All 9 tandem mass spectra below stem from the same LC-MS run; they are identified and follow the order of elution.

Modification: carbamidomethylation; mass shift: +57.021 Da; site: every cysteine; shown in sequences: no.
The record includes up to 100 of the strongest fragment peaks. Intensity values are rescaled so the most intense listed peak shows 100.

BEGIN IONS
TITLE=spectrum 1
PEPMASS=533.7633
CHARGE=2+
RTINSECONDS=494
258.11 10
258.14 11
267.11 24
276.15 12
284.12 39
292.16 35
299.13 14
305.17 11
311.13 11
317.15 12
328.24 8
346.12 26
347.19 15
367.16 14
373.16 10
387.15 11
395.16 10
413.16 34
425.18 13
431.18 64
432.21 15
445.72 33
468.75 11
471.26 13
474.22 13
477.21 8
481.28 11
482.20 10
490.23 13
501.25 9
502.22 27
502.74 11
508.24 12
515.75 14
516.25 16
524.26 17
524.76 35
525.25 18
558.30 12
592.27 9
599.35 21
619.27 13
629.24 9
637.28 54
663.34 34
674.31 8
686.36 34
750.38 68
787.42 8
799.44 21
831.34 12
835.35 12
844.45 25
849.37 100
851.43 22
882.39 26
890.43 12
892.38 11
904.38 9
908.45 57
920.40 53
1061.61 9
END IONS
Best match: SAGTSGQLM[+15.9949]AK 99%
Chemical formula: C42H75N13O17S
Monoisotopic mass: 1065.5125 Da
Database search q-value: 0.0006
Protein match: Large ribosomal subunit protein uL2 (rplB, Q1D772)
Species: Myxococcus xanthus
Observed mass: 1065.512 Da
Identified fragments: y6 = 663.34, y7 = 750.38, y8 = 851.43, y9 = 908.45, b4 = 317.15, b9 = 849.37, b10 = 920.40, y6-CH4SO = 599.35, y8-CH4SO = 787.42, y9-CH4SO = 844.45, y9-H2O = 890.43, y9-H2O 2+ = 445.72, b4-H2O = 299.13, precursor-H2O 2+ = 524.76, precursor-NH3 2+ = 525.25

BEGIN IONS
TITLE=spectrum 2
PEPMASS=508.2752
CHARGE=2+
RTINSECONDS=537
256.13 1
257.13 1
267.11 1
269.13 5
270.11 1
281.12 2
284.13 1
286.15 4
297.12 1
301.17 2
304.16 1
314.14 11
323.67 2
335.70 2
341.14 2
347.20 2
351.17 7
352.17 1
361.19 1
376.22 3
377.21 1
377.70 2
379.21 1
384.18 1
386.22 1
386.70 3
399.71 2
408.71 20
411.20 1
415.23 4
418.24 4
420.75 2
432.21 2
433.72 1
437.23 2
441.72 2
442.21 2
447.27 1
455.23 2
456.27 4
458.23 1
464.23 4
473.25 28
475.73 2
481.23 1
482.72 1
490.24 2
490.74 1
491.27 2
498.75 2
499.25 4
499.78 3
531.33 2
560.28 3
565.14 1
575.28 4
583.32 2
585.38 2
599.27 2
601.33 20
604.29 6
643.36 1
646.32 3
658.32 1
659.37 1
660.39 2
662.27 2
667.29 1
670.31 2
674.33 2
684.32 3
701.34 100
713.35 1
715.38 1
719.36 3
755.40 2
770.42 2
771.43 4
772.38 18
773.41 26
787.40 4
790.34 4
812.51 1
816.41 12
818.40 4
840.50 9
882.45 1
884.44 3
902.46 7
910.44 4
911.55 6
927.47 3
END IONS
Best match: LEATPQGTAK 90%
Chemical formula: C43H74N12O16
Monoisotopic mass: 1014.5346 Da
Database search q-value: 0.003
Observed mass: 1014.536 Da
Identified fragments: y4 = 376.22, y6 = 601.33, y6 2+ = 301.17, y8 = 773.41, y9 = 902.46, b4 = 415.23, y6-H2O = 583.32, y8-H2O = 755.40, y9-H2O = 884.44
Probable second peptide in the scan: GGQAPMPSNR, 2+, precursor 507.74. Ions: b5 = 411.20, y4 = 473.25, y5 = 604.29, y6 = 701.34, y7 = 772.38

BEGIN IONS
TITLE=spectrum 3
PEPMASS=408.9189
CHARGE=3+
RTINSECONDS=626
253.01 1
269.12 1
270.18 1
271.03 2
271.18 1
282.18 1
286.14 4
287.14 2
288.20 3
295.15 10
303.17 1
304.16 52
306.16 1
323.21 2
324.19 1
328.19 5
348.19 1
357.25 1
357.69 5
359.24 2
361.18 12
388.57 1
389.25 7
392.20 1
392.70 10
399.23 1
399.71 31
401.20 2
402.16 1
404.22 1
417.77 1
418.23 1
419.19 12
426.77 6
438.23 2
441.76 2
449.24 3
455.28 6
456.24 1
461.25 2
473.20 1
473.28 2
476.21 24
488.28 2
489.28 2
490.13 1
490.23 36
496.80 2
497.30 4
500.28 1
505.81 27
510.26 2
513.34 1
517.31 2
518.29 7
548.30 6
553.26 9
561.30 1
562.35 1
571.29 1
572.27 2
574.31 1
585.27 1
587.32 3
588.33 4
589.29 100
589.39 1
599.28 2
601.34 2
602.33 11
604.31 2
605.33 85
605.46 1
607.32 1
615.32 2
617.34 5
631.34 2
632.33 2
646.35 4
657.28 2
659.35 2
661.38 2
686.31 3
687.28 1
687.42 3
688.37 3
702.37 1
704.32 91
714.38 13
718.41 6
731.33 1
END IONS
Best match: TITGPNKRPLK 90%
Chemical formula: C54H97N17O15
Monoisotopic mass: 1223.7350 Da
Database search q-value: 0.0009
Protein match: DNA-directed RNA polymerase subunit beta' (rpoC, Q1D7U2)
Species: Myxococcus xanthus
Observed mass: 1223.735 Da
Identified fragments: y3 = 357.25, y4 = 513.34, y7 2+ = 426.77, y8 2+ = 455.28, y9 2+ = 505.81, y10 2+ = 562.35, y9-H2O 2+ = 496.80, y9-NH3 2+ = 497.30, b7-NH3 2+ = 348.19

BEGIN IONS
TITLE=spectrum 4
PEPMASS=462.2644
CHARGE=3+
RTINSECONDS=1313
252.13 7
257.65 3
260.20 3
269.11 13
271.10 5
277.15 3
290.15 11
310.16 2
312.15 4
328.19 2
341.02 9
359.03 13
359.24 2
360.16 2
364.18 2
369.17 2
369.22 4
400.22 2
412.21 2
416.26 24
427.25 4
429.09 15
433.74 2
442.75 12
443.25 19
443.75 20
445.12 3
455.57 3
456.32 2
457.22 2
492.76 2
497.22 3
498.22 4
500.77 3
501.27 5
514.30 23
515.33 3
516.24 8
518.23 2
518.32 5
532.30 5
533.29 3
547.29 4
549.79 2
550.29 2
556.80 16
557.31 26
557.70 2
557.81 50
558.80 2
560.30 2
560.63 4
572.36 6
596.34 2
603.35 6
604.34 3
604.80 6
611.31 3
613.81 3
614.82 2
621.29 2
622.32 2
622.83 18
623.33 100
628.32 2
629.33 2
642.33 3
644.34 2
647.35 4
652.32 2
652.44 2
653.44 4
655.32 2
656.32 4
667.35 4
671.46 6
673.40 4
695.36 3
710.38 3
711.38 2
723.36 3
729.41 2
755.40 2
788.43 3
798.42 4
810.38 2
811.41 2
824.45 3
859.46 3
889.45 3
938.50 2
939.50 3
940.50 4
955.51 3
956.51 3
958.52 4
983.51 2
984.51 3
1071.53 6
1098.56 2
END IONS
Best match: VVVEVADTGVGIAR 90%
Chemical formula: C60H105N17O20
Monoisotopic mass: 1383.7722 Da
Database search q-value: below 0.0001
Observed mass: 1383.771 Da
Identified fragments: y3 = 359.24, y4 = 416.26, y5 = 515.33, y6 = 572.36, y7 = 673.40, y8 = 788.43, y9 = 859.46, y10 = 958.52, b4 = 427.25

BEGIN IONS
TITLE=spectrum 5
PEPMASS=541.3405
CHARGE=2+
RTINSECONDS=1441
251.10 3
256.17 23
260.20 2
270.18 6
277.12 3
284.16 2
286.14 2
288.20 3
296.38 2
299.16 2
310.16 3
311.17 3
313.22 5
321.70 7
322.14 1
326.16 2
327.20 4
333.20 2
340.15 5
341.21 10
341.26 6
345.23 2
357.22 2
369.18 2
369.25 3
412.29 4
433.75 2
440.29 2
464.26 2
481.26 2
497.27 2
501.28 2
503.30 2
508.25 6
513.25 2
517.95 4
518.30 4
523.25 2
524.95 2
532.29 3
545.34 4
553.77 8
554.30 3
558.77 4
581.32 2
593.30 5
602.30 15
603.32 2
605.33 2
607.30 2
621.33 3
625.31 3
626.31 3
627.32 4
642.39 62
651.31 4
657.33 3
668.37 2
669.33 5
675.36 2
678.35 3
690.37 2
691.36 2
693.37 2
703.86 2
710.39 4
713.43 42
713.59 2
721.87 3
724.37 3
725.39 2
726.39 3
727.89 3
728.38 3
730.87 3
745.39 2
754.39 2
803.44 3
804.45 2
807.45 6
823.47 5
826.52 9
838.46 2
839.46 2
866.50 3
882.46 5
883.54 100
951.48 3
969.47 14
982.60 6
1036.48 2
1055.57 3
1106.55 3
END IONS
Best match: VVGLAPSIGIR 99%
Chemical formula: C49H88N14O13
Monoisotopic mass: 1080.6655 Da
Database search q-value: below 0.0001
Observed mass: 1080.666 Da
Identified fragments: y2 = 288.20, y3 = 345.23, y5 = 545.34, y6 = 642.39, y6 2+ = 321.70, y7 = 713.43, y7 2+ = 357.22, y8 = 826.52, y9 = 883.54, y10 = 982.60, b3 = 256.17, b4 = 369.25, b5 = 440.29, y9-NH3 = 866.50, y9-NH3 2+ = 433.75, a5 = 412.29, internal VGL = 270.18

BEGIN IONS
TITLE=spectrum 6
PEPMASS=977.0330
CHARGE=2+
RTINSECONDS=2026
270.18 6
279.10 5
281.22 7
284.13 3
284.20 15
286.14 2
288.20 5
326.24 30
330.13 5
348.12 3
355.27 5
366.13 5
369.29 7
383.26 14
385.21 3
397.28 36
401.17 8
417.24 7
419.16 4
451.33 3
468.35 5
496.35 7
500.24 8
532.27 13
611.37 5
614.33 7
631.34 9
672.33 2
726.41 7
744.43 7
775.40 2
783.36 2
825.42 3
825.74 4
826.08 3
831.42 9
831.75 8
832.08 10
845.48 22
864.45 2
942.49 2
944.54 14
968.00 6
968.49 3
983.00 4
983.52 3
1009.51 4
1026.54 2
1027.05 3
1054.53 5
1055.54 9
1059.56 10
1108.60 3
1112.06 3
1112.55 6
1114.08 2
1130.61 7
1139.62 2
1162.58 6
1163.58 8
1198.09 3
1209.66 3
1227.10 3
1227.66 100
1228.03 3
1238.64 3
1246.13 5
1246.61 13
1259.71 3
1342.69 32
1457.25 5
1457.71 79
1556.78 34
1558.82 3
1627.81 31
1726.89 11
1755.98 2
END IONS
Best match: ILVAVDDPADVTLVDELR 99%
Chemical formula: C86H145N21O30
Monoisotopic mass: 1952.0466 Da
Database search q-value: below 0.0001
Observed mass: 1952.051 Da
Identified fragments: y2 = 288.20, y3 = 417.24, y4 = 532.27, y5 = 631.34, y6 = 744.43, y7 = 845.48, y8 = 944.54, y9 = 1059.56, y10 = 1130.61, y11 = 1227.66, y11 2+ = 614.33, y12 = 1342.69, y13 = 1457.71, y14 = 1556.78, y15 = 1627.81, y16 = 1726.89, b3 = 326.24, b4 = 397.28, b5 = 496.35, b6 = 611.37, b7 = 726.41, b10 = 1009.51, y11-H2O = 1209.66, a4 = 369.29, a5 = 468.35, internal VAV = 270.18, internal LVA = 284.20, internal AVD = 286.14, internal VDD = 330.13, internal LVAV = 383.26, internal VAVD = 385.21, internal AVDD = 401.17

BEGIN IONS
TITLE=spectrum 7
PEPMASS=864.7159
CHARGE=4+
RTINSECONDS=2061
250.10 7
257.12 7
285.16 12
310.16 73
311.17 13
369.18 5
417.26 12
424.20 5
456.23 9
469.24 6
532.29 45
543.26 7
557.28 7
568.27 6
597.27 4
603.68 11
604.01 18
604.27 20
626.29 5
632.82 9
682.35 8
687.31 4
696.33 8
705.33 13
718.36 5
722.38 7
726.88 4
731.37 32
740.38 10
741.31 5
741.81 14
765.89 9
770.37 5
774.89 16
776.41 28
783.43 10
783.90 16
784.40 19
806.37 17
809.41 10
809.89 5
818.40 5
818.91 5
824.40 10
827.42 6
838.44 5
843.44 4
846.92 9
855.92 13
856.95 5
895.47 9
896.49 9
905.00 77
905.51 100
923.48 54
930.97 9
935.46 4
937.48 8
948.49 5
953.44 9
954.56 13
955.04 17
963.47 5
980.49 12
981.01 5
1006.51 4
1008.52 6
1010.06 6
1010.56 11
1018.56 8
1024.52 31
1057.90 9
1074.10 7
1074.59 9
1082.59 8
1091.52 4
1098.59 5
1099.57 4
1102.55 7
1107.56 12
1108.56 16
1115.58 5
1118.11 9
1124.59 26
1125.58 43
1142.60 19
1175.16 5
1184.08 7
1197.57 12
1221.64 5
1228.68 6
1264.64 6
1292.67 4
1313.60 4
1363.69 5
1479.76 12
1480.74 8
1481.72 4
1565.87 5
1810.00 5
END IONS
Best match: GNLPGENQAVQIAQQVPGVDVLLTGHTHQPIPK 90%
Chemical formula: C152H247N45O47
Monoisotopic mass: 3454.8321 Da
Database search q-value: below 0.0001
Observed mass: 3454.834 Da
Identified fragments: y10 = 1115.58, y11 = 1228.68, y17 2+ = 905.00, y17 3+ = 603.68, y19 2+ = 1018.56, y20 2+ = 1082.59, y21 2+ = 1118.11, y22 3+ = 783.43, y30 3+ = 1057.90, b3 = 285.16, b6 = 568.27, b10 = 980.49, b11 = 1108.56, b12 = 1221.64, b13 = 1292.67, y10-NH3 = 1098.59, y17-NH3 2+ = 896.49, y19-NH3 2+ = 1010.06, y20-NH3 2+ = 1074.10, b10-NH3 = 963.47, b11-NH3 = 1091.52, y17 3+ iso1 = 604.01, y17 2+ iso1 = 905.51, y19-NH3 2+ iso1 = 1010.56

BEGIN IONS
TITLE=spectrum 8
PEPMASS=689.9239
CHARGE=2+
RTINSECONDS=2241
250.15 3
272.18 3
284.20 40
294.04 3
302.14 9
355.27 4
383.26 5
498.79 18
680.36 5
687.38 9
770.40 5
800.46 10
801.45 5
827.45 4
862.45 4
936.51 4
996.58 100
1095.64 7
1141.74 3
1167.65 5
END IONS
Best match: IAVVPVLGDIIGGR 90%
Chemical formula: C63H111N17O17
Monoisotopic mass: 1377.8344 Da
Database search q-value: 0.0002
Observed mass: 1377.833 Da
Identified fragments: y7 = 687.38, y8 = 800.46, y10 = 996.58, y10 2+ = 498.79, y11 = 1095.64, b3 = 284.20, b4 = 383.26, a4 = 355.27

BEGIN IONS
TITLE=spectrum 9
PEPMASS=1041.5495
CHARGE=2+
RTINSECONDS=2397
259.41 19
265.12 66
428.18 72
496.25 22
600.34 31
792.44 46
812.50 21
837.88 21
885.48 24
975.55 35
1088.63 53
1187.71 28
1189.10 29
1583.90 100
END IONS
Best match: TYYAPNNAVLYIVGAIDPK 90%
Chemical formula: C98H148N22O28
Monoisotopic mass: 2081.0833 Da
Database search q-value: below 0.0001
Observed mass: 2081.084 Da
Identified fragments: y6 = 600.34, y9 = 975.55, y10 = 1088.63, y11 = 1187.71, y15 = 1583.90, y15 2+ = 792.44, b2 = 265.12, b3 = 428.18, internal PNNAV = 496.25

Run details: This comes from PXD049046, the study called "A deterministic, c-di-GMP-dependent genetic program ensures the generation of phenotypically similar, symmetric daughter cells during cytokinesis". Species: Myxococcus xanthus. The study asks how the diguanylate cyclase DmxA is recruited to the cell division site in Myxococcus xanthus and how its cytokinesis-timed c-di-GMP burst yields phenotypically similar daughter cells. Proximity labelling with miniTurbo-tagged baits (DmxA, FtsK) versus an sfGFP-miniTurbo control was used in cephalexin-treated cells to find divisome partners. Sample conditions: material: cells; treatment: biotin 100 µM and cephalexin 35 µg/ml; time: 4 h; medium: 1% CTT liquid medium; extract: streptavidin enrichment of biotinylated proteins, on-bead tryptic digest. The protease here was trypsin. Data were collected with HCD fragmentation on Orbitrap Exploris 480.